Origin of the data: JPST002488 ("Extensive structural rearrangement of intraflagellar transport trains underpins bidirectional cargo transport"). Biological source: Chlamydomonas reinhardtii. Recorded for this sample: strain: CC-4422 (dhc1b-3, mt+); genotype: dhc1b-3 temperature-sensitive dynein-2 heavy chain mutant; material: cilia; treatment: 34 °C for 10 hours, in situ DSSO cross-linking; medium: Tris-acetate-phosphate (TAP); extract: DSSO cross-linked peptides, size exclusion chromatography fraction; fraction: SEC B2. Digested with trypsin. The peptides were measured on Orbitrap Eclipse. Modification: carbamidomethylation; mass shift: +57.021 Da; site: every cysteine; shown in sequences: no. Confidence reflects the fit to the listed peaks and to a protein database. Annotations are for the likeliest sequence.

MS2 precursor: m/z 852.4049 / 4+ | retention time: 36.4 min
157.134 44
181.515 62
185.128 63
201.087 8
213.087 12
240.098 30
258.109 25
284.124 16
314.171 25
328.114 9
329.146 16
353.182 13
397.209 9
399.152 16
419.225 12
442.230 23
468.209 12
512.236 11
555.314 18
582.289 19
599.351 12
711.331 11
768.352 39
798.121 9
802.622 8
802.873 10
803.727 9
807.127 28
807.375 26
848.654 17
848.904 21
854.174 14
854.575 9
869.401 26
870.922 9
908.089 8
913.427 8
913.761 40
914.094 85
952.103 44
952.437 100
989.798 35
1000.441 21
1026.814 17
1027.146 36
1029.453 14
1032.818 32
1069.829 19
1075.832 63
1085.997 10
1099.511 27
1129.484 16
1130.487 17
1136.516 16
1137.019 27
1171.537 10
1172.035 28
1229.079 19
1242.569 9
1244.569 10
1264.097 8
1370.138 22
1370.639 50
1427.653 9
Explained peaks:
| m/z | ion |
|---|---|
| 419.23 | y_4 |
| 582.29 | y_5 +Y |
| 711.33 | y_6 +E |
| 768.35 | y_7 +G |
| 869.40 | y_8 +T |
| 1000.44 | y_9 +M |
| 1129.48 | y_10 +E |
| 1242.57 | y_11 +L |
| 185.13 | b_2 +LA |
| 314.17 | b_3 +E |
| 442.23 | b_4 +Q |
| 555.31 | b_5 +L |
| 157.13 | a_2 |
| 284.12 | internal PDA |
| 328.11 | internal DPD |
| 329.15 | internal AEQ |
| 397.21 | internal PDAI |
| 399.15 | internal DPDA |
| 1130.49 | y_10+i |
Leading candidate: LAEQLDPDAIATICKEHGAMLEMTGEYSNAK, probability 90%
PTMs: only the fixed ones
Calculated mass: 3405.5891 Da
Precursor error: +0.4 ppm
Backbone bonds with an ion: 12 of 30
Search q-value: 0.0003
Protein's organism: Chlamydomonas reinhardtii
Measured neutral mass: 3405.590 Da